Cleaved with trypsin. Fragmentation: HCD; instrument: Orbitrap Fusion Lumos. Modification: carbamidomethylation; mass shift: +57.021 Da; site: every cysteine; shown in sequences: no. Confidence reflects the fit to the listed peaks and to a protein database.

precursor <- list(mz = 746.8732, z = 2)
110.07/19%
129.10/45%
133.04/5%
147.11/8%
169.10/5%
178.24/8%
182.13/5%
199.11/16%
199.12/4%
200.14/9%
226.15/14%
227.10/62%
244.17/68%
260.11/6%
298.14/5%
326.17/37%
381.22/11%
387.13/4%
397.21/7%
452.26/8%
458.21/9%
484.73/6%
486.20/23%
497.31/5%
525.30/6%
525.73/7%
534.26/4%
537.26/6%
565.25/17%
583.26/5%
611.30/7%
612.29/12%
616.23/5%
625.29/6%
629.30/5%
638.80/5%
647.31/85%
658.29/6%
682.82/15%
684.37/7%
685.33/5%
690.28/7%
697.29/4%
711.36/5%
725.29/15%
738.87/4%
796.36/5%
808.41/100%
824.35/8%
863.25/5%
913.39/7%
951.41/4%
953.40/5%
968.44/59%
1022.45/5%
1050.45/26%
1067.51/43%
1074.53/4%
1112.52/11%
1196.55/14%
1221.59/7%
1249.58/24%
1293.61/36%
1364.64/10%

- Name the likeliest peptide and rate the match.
  - KAPEVCPVCAHPK (confident, 99%)

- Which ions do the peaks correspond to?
  H immonium 110.07; y1-H2O+ 129.10; C(cam) immonium 133.04; y1+ 147.11; internal-AP 169.10; b2-H2O+ 182.13; internal-PE-CO 199.11; b2+ 200.14; y2-H2O+ 226.15; internal-PE 227.10; y2+ 244.17; internal-VC 260.11; internal-APE 298.14; internal-PEV 326.17; y3+ 381.22; internal-APEV 397.21; y4+ 452.26; y8++ 484.73; internal-PEVC 486.20; a5+ 497.31; b5+ 525.30; y9++ 534.26; internal-PVCAH 565.25; y5+ 612.29; b11++ 625.29; y11++ 647.31; y12++ 682.82; b6+ 685.33; y6+ 711.36; y7+ 808.41; y8-NH3+ 951.41; y8+ 968.44; y9+ 1067.51; b10+ 1112.52; y10+ 1196.55; a11+ 1221.59; b11+ 1249.58; y11+ 1293.61; y12+ 1364.64

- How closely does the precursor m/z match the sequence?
  The error is -0.5 ppm relative to the theoretical m/z of 746.8736.

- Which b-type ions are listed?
  b2, b5, b6, b10 and b11.